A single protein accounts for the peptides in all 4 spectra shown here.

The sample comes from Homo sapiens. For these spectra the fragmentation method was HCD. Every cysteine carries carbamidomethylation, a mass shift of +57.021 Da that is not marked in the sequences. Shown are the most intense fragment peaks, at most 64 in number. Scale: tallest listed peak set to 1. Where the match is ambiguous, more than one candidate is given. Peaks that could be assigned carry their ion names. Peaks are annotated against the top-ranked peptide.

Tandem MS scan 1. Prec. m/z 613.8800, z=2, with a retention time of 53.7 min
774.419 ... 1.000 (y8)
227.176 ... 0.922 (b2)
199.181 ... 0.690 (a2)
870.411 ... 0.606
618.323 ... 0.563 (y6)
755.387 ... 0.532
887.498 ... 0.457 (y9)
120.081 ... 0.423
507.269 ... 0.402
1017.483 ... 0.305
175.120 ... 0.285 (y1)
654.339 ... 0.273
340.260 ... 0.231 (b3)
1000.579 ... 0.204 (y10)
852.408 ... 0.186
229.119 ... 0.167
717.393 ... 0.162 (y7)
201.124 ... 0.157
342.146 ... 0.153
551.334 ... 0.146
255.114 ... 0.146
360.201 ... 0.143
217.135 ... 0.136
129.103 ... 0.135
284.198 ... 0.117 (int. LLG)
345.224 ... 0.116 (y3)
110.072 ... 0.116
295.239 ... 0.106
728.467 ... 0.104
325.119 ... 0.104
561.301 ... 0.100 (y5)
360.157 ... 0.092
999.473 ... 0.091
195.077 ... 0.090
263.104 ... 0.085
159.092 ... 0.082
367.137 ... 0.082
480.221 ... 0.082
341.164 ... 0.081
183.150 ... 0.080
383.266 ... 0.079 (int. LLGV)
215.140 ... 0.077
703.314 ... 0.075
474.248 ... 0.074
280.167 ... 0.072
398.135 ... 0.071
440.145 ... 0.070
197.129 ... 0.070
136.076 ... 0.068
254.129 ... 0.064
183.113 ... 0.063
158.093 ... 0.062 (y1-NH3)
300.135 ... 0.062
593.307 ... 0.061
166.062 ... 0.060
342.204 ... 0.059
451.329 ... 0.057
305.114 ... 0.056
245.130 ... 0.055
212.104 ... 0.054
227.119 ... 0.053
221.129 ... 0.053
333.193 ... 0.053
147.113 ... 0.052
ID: LLLLGVGSEAVR [0.99]

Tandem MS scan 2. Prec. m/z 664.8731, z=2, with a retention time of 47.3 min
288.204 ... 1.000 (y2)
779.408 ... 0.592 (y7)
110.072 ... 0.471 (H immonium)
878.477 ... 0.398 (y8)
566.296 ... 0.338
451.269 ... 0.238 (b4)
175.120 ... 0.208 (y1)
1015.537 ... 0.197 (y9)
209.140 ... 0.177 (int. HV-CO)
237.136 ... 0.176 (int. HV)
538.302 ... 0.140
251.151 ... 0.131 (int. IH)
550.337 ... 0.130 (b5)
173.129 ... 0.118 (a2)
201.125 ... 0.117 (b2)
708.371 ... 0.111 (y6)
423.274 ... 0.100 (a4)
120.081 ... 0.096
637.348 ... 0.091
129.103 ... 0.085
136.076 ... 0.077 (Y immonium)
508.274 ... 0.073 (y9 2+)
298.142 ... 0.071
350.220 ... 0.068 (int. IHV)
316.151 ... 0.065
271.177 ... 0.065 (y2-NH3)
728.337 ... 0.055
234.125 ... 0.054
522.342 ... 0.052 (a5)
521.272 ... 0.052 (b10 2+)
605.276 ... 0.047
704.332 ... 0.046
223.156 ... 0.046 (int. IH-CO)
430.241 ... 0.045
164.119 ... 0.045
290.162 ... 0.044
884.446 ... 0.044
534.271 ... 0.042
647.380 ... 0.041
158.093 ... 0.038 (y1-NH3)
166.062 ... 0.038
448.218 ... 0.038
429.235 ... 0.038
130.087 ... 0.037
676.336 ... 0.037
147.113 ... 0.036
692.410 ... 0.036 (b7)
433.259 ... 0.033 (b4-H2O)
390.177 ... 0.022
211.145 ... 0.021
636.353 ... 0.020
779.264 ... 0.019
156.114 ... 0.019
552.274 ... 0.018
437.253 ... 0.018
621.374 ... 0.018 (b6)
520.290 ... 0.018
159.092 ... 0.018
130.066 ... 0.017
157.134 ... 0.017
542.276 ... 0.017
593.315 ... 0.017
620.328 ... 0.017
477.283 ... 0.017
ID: SLIHVAAYADLR [0.98]

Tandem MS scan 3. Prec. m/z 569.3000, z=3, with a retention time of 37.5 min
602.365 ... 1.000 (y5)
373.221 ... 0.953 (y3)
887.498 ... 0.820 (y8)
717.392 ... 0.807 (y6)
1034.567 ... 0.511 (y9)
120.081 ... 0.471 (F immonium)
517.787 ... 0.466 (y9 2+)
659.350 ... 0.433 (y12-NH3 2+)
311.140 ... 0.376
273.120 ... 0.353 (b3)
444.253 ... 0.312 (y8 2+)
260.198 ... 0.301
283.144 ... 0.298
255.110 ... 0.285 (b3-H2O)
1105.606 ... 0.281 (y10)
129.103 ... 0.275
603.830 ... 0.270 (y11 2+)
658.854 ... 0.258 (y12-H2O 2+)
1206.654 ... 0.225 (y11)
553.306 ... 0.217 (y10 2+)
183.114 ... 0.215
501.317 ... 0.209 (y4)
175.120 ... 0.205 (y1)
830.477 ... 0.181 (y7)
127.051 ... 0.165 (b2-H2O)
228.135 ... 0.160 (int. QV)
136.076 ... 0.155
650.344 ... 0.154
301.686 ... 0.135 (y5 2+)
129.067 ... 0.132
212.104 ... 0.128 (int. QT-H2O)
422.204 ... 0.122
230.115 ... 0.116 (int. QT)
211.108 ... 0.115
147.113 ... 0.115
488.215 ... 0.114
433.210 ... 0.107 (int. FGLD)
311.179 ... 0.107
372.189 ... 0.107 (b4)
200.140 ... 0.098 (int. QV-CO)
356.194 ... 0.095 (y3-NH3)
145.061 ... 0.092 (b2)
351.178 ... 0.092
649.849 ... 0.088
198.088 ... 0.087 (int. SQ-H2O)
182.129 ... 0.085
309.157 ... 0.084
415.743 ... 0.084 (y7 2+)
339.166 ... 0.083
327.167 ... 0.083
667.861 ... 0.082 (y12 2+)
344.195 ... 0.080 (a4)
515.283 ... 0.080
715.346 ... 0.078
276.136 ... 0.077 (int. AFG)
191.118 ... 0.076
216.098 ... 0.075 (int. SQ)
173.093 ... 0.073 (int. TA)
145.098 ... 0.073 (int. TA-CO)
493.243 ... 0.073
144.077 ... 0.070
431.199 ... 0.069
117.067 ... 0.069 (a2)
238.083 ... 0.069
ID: GSQVQTAFGLDTKPTR [0.99]

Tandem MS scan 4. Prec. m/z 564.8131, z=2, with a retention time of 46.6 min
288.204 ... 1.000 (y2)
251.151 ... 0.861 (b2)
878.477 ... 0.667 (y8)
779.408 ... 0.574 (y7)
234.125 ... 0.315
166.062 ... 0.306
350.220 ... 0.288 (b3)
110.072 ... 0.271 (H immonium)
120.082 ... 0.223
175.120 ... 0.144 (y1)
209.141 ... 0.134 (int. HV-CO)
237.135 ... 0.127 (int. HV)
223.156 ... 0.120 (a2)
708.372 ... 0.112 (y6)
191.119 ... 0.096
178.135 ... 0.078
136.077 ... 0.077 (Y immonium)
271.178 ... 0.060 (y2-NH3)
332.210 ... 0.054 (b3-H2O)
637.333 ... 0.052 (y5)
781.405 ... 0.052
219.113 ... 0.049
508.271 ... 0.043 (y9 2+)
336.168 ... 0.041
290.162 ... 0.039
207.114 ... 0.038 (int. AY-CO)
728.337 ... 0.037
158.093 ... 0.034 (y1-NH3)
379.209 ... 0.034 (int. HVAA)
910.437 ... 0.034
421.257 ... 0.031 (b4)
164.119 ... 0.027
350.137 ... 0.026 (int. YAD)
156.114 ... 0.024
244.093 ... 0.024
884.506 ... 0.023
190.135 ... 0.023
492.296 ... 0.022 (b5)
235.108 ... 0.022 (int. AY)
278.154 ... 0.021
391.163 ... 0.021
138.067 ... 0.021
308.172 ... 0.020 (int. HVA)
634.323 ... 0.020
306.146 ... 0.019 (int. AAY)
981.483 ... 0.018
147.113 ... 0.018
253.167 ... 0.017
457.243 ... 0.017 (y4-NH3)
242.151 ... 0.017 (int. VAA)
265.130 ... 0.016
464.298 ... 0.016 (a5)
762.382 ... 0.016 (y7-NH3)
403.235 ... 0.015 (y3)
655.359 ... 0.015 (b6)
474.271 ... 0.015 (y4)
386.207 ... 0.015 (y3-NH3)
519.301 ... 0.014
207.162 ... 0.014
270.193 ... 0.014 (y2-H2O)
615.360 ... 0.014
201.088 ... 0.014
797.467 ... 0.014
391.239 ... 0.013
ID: IHVAAYADLR [0.99]

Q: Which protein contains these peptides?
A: von Willebrand factor A domain-containing protein 2 (VWA2, Q5GFL6).

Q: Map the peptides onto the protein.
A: LLLLGVGSEAVR (473-484), GSQVQTAFGLDTKPTR (576-591), SLIHVAAYADLR (684-695), IHVAAYADLR (686-695).

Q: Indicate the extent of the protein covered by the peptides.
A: 40 of the 755 residues, or 5%.